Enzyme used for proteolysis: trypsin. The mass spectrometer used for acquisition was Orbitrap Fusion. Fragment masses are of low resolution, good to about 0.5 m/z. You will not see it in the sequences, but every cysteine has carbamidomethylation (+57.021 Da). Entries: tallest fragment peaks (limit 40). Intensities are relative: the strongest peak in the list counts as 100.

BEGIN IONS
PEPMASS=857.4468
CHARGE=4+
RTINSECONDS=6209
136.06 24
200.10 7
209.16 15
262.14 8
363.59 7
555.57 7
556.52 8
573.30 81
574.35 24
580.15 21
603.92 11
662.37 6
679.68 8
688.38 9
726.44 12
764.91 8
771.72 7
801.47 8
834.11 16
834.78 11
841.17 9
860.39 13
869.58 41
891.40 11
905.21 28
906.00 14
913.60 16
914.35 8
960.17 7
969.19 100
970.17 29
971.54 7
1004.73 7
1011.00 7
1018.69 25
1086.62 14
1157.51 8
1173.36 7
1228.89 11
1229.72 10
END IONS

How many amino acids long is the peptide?
Residues: 32.

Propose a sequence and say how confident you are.
HAYGALLLEQGRVEEAAQVYAADLGLDPTLSR
Posterior probability: 0.99

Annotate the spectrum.
y2 +SR = 262.14, y5 +PTL = 573.30, y6 +D = 688.38, y7 +L = 801.47, y9 +LG = 971.54, y10 +D = 1086.62, b2 +HA = 209.16, b7 = 726.44, b7²⁺ = 363.59, b15²⁺ = 834.11, b16²⁺ +A = 869.58, b16³⁺ = 580.15, b17²⁺ +A = 905.21, b17³⁺ = 603.92, b18²⁺ +Q = 969.19, b19²⁺ +V = 1018.69, b19³⁺ = 679.68, b23²⁺ = 1228.89, b16-H2O²⁺ = 860.39, b18-H2O²⁺ = 960.17, immonium Y = 136.06, y5+i = 574.35

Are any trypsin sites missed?
The number of missed sites is 1: after R12.

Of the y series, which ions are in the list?
y2, y5, y6, y7, y9 and y10.

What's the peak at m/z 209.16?
The annotation at m/z 209.16 is b2, which stands for the first 2 residues (HA), charge 1+.

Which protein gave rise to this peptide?
Tetratricopeptide TPR_2 (MSMEI_3492, I7FER1), residues 484 to 515 (not unique: other genes encoding it, 1).